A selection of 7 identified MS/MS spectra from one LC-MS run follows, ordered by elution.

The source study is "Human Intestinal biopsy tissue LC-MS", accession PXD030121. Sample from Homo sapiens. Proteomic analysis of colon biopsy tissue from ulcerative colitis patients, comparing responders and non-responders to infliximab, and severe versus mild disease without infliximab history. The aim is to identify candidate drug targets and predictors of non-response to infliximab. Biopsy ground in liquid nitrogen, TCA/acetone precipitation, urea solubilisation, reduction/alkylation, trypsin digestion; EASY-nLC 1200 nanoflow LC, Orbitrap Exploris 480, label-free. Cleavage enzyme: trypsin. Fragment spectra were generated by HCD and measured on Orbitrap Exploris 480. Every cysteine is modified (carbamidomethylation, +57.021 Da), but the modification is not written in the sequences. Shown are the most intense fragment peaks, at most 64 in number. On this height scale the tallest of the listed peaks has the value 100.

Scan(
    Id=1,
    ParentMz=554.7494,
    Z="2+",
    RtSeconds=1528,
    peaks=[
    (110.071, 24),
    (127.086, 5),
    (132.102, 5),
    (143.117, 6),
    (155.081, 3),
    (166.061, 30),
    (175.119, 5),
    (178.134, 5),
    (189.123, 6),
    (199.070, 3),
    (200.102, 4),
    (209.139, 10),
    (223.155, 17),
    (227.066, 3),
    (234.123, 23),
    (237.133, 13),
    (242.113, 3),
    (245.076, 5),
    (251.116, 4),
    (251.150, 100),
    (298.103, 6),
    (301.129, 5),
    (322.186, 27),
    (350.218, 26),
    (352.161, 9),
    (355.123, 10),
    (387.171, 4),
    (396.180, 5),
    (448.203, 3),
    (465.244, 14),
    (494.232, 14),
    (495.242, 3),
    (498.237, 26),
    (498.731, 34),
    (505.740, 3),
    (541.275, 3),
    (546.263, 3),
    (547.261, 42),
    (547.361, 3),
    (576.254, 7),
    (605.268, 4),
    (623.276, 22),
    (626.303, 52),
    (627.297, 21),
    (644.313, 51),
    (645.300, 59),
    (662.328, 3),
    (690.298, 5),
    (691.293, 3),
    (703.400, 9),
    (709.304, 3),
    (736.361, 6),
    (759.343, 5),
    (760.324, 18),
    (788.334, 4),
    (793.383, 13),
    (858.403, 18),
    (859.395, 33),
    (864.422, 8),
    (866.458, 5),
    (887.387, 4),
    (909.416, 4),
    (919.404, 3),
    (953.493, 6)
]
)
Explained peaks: 175.119 y1; 322.186 y2; 494.232 y4; 623.276 y5; 736.361 y6; 793.383 y7; 864.422 y8; 245.076 b2; 605.268 y5-H2O; 227.066 b2-H2O; 298.103 b3-H2O; 355.123 b4-H2O
Match: EDAGLEGDFR - good, 90%
Calculated mass: 1107.4833 Da
Share of listed intensity explained: 14%
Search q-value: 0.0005
Order taken from the database: E1-D2, G7-D8
Likely co-fragmented peptide: GPSYGLSAEVK/2 at m/z 554.29, with 155.081 b2; 242.113 b3; 703.400 y7; 866.458 y8; 953.493 y9

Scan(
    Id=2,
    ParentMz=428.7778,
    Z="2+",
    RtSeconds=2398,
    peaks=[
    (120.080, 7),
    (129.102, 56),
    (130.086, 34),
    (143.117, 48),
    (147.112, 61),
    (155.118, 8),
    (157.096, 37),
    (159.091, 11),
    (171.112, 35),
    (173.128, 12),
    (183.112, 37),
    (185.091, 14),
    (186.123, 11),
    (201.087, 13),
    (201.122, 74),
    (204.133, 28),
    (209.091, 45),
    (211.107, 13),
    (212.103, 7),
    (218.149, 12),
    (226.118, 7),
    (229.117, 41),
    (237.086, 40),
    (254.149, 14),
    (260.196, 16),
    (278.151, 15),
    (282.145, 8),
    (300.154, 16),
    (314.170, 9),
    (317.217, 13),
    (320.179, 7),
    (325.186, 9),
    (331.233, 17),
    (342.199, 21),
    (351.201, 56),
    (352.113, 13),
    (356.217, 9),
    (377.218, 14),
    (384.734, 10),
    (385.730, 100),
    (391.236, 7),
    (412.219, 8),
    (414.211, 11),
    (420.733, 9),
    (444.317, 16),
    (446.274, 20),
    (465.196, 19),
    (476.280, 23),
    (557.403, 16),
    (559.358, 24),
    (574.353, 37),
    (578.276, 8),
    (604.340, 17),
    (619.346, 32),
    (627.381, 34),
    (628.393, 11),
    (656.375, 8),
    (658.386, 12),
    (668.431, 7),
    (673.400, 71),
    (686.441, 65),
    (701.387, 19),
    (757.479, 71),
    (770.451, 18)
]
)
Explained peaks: 147.112 y1; 218.149 y2; 331.233 y3; 444.317 y4; 557.403 y5; 686.441 y6; 757.479 y7; 171.112 b2; 300.154 b3; 129.102 y1-H2O; 130.086 y1-NH3; 201.122 y2-NH3; 668.431 y6-H2O; 282.145 b3-H2O; 143.117 a2; 314.170 AEL internal; 356.217 ELL internal
Match: VAELLLAK - firm, 99%
Calculated mass: 855.5430 Da
Share of listed intensity explained: 36%
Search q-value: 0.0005
Order taken from the database: none

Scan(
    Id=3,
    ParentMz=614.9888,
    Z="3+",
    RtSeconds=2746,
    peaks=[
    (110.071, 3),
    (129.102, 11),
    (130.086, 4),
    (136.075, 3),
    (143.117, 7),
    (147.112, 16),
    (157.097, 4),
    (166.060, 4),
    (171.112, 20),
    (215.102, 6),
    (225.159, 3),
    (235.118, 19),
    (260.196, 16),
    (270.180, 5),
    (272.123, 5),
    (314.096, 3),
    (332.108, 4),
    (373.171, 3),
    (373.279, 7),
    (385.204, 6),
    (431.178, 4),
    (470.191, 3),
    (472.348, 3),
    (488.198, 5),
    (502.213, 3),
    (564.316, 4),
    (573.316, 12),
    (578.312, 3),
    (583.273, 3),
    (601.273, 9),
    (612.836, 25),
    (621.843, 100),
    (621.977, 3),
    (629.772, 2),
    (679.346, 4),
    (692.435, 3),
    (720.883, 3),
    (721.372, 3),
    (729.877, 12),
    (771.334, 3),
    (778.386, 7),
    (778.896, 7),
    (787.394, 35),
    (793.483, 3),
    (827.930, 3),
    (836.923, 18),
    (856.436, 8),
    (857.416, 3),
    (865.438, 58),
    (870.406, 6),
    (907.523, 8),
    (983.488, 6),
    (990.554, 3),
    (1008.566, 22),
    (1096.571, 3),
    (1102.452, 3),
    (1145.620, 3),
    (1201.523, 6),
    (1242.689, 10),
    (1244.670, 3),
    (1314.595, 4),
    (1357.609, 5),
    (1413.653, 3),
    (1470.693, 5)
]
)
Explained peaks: 147.112 y1; 260.196 y2; 373.279 y3; 472.348 y4; 692.435 y6; 793.483 y7; 907.523 y8; 1008.566 y9; 1145.620 y10; 573.316 y10^2; 1242.689 y11; 621.843 y11^2; 679.346 y12^2; 729.877 y13^2; 787.394 y14^2; 836.923 y15^2; 865.438 y16^2; 171.112 b2; 270.180 b3; 385.204 b4; 601.273 b6; 1470.693 b14; 129.102 y1-H2O; 130.086 y1-NH3; 990.554 y9-H2O; 564.316 y10-H2O^2; 612.836 y11-H2O^2; 720.883 y13-H2O^2; 721.372 y13-NH3^2; 778.386 y14-H2O^2; 827.930 y15-H2O^2; 856.436 y16-H2O^2; 583.273 b6-H2O; 143.117 a2; 157.097 GV internal; 215.102 VD internal; 235.118 PH internal; 272.123 GVD internal; 314.096 DTD-H2O internal; 332.108 DTD internal; 373.171 GVDT internal; 431.178 VDTD internal; 110.071 imm(H); 136.075 imm(Y)
Match: LGVDTDPHTNTGYVIIK - firm, 99%
Calculated mass: 1841.9523 Da
Share of listed intensity explained: 87%
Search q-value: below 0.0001
Order taken from the database: G12-Y13

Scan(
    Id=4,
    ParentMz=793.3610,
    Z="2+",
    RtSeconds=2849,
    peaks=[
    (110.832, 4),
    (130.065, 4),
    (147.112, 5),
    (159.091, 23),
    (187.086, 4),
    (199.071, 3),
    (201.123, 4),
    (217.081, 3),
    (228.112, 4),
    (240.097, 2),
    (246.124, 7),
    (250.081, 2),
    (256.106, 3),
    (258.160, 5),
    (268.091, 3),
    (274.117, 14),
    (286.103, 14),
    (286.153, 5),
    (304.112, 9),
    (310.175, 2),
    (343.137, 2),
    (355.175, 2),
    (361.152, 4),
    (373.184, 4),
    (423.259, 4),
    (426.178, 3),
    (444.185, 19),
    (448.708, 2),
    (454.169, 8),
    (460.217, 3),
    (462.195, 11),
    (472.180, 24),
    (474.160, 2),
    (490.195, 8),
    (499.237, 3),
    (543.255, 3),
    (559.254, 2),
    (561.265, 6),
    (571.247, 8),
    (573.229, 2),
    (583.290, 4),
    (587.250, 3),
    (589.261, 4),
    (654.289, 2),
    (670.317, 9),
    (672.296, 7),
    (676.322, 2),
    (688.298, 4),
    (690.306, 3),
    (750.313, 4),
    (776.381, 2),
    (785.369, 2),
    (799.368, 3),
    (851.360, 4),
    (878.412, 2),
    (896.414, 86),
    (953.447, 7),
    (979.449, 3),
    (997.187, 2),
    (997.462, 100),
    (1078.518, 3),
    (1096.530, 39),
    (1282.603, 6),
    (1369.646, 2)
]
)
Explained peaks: 147.112 y1; 310.175 y2; 423.259 y3; 583.290 y4; 670.317 y5; 799.368 y6; 896.414 y7; 448.708 y7^2; 997.462 y8; 499.237 y8^2; 1096.530 y9; 1282.603 y10; 1369.646 y11; 217.081 b2; 304.112 b3; 490.195 b4; 589.261 b5; 690.306 b6; 878.412 y7-H2O; 979.449 y8-H2O; 1078.518 y9-H2O; 676.322 y11-H2O^2; 199.071 b2-H2O; 286.103 b3-H2O; 472.180 b4-H2O; 571.247 b5-H2O; 672.296 b6-H2O; 462.195 a4; 561.265 a5; 201.123 VT internal; 246.124 SW-CO internal; 256.106 SW-H2O internal; 258.160 WV-CO internal; 274.117 SW internal; 286.153 WV internal; 343.137 SSW-H2O internal; 355.175 SWV-H2O internal; 361.152 SSW internal; 373.184 SWV internal; 460.217 SSWV internal; 474.160 PESC internal; 587.250 PESCL internal; 750.313 PESCLY internal; 159.091 imm(W)
Match: ESSWVTPESCLYK - firm, 99%
Calculated mass: 1584.7130 Da
Share of listed intensity explained: 84%
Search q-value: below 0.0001
Order taken from the database: E1-S2

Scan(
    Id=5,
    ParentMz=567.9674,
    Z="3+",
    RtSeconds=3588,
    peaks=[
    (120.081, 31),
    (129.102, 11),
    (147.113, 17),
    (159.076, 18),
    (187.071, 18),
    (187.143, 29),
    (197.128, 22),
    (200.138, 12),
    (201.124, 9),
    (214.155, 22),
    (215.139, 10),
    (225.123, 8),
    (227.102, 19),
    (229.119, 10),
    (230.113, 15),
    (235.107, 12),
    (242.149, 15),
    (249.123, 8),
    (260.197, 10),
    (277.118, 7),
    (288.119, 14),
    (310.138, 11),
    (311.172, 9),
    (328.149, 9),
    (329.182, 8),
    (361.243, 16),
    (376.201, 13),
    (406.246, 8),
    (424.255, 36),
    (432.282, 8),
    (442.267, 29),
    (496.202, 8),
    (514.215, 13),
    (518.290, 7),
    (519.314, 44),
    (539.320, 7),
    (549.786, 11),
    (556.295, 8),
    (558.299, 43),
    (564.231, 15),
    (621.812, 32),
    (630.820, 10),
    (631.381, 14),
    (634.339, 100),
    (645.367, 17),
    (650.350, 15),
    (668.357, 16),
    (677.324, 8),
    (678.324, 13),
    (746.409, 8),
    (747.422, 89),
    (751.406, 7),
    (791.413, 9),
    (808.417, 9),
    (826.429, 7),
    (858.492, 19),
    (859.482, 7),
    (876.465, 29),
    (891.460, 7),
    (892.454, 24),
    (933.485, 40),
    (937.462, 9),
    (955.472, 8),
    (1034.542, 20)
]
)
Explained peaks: 147.113 y1; 260.197 y2; 361.243 y3; 432.282 y4; 519.314 y5; 634.339 y6; 747.422 y7; 876.465 y8; 933.485 y9; 1034.542 y10; 630.820 y12^2; 242.149 b2; 329.182 b3; 442.267 b4; 539.320 b5; 668.357 b6; 826.429 b8; 955.472 b9; 129.102 y1-H2O; 621.812 y12-H2O^2; 225.123 b2-NH3; 311.172 b3-H2O; 424.255 b4-H2O; 650.350 b6-H2O; 808.417 b8-H2O; 937.462 b9-H2O; 214.155 a2; 159.076 TG internal; 187.071 GE internal; 187.143 TL-CO internal; 197.128 TL-H2O internal; 201.124 LS internal; 215.139 TL internal; 227.102 PE internal; 229.119 LD internal; 288.119 ETG internal; 310.138 PET-H2O internal; 328.149 PET internal; 514.215 PETGE internal
Match: QLSLPETGELDSATLK - firm, 99%
Calculated mass: 1700.8832 Da
Share of listed intensity explained: 71%
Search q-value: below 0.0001
Order taken from the database: Q1-L2

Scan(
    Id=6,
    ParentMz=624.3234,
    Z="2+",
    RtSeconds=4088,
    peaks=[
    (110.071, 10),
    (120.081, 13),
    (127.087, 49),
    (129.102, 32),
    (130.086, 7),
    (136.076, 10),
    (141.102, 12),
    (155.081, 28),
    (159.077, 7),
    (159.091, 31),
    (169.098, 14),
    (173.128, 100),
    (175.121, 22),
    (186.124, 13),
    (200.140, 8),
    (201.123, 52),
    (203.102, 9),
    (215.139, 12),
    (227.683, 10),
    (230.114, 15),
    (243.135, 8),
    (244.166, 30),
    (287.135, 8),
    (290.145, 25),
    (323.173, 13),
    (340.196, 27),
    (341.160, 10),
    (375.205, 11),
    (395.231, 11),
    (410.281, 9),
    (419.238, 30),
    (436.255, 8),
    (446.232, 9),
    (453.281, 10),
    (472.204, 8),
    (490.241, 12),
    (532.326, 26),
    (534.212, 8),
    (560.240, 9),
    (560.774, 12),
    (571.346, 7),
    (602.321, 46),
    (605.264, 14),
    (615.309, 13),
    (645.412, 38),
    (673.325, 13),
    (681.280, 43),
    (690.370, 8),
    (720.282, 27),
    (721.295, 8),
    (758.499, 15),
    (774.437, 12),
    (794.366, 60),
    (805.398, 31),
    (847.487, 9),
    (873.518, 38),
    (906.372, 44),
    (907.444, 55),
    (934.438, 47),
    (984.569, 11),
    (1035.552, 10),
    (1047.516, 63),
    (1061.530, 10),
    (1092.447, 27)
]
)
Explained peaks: 244.166 y2; 375.205 y3; 690.370 y6; 805.398 y7; 934.438 y8; 1047.516 y9; 201.123 b2; 129.102 y1-H2O; 130.086 y1-NH3; 173.128 a2; 615.309 prec-H2O^2
Match: TVIEDMLAMPK - firm, 99%
Calculated mass: 1246.6301 Da
Share of listed intensity explained: 28%
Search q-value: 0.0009
Order taken from the database: T1-V2, M6-A8, P10-K11

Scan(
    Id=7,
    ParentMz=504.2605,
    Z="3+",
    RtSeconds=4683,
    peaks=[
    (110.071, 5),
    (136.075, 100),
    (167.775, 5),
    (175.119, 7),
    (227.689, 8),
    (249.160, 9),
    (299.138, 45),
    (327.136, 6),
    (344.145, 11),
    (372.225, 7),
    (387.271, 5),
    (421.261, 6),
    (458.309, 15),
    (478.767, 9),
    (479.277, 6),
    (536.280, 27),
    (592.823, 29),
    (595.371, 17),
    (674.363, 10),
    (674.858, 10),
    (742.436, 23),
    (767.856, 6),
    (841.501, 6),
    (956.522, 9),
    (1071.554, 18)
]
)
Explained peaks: 175.119 y1; 387.271 y3; 458.309 y4; 595.371 y5; 742.436 y6; 841.501 y7; 421.261 y7^2; 956.522 y8; 478.767 y8^2; 1071.554 y9; 536.280 y9^2; 592.823 y10^2; 674.363 y11^2; 327.136 b2; 299.138 a2; 344.145 IDD internal; 110.071 imm(H); 136.075 imm(Y)
Match: YYIDDVFHALVR - firm, 99%
Calculated mass: 1509.7616 Da
Share of listed intensity explained: 87%
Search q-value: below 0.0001
Order taken from the database: L10-V11